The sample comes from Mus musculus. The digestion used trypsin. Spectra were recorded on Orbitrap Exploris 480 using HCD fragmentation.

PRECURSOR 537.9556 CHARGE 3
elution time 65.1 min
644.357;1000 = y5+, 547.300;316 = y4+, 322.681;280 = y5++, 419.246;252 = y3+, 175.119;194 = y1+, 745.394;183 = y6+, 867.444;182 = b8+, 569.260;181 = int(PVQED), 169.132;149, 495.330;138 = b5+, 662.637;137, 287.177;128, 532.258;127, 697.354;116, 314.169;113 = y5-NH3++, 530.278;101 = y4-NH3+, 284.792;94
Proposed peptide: GLKPVQEDTPQLMR (90%)
Theoretical neutral mass: 1610.8450 Da | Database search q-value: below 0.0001 | Source protein: Ras association domain-containing protein 2 (Rassf2, Q8BMS9) | Location: 129-142 | Protein's organism: Mus musculus | Order taken from the database: G1-V5, Q6-D8, L12-M13